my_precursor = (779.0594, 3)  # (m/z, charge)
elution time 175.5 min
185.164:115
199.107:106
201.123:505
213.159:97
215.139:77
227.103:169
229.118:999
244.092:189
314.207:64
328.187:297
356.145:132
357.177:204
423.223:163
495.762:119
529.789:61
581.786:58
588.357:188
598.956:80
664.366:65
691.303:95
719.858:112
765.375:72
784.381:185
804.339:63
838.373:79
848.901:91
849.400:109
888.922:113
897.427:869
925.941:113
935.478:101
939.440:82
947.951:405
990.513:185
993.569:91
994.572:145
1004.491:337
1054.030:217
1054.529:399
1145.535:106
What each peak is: 588.357 y5, 990.513 y9, 495.762 y9(2+), 581.786 y11(2+) +GD, 719.858 y13(2+) +YL, 784.381 y14(2+) +E, 848.901 y15(2+) +E, 897.427 y16(2+) +P, 947.951 y17(2+) +T, 1004.491 y18(2+) +I, 1054.030 y19(2+) +V, 229.118 b2 +VE, 328.187 b3 +V, 1145.535 y11-NH3, 888.922 y16-NH3(2+), 939.440 y17-NH3(2+), 201.123 a2, 185.164 int VI-CO, 199.107 int TP, 213.159 int VI, 215.139 int IT, 227.103 int PE, 314.207 int VIT, 356.145 int PEE, 849.400 y15(2+) 13C, 1054.529 y19(2+) 13C
ID: VEVITPEEYLGDVMGDLSGRR [high, 99%]
Modifications: none; Formula: C100H163N27O35S; Calculated mass: 2334.1526 Da; Mass error: +1.6 ppm; Backbone bonds with an ion: 10 of 20; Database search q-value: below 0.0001; From protein: Elongation factor G (fusA-1, Q8KAG9); Protein positions: 615-635; Organism: Chlorobaculum tepidum; Measured neutral mass: 2334.156 Da; Residues whose order the peaks leave open: V1-E2, Y9-L10, G11-D12, V13-D16, L17-R21

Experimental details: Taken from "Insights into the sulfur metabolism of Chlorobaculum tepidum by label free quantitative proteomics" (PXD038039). Sample species: Chlorobaculum tepidum TLS. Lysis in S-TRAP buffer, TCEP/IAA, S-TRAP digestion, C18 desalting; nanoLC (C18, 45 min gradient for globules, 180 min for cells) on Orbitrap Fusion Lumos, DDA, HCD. Sample details: material: whole cell lysate; time: 40 hours post incubation. enzyme=trypsin. Which fragmentation method? HCD.